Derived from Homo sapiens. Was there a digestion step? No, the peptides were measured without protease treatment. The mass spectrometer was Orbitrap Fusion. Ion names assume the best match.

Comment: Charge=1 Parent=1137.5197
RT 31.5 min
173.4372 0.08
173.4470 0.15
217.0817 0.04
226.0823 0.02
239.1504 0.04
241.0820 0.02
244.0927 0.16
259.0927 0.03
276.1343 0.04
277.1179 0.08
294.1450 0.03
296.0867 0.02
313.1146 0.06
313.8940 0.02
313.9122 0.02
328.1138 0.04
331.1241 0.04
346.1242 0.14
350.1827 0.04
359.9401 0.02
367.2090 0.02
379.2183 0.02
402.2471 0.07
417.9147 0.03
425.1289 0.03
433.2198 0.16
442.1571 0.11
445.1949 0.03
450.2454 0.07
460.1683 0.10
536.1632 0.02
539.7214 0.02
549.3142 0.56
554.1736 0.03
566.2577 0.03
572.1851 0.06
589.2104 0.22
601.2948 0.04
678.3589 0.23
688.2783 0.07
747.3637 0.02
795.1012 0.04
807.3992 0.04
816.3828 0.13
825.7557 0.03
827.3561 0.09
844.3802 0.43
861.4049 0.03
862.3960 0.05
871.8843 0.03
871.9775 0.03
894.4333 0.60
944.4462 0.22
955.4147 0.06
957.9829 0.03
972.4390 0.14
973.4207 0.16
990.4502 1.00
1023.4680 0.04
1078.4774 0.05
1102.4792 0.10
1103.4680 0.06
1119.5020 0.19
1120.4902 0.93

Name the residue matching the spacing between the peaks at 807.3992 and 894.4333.
The peaks are 87.0341 apart, matching serine (S) with residue mass 87.0320.

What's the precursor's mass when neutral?
The value is 1136.512 Da, the product of (m/z − 1.00728) and 1.

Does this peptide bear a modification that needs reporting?
Nope.

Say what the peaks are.
294.15 y2
450.25 y3
549.31 y4
678.36 y5
807.40 y6
894.43 y7
1023.47 y8
244.09 b2
331.12 b3
460.17 b4
589.21 b5
688.28 b6
844.38 b7
972.44 b8
276.13 y2-H2O
442.16 b4-H2O
572.19 b5-NH3
827.36 b7-NH3
955.41 b8-NH3
816.38 a7
944.45 a8
1119.50 p-H2O
1120.49 p-NH3
217.08 internal ES
241.08 internal EE-H2O
259.09 internal EE
328.11 internal ESE-H2O
346.12 internal ESE
445.19 internal SEEV

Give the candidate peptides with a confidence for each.
NESEEVRQF, 99%

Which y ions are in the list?
y2, y3, y4, y5, y6, y7 and y8.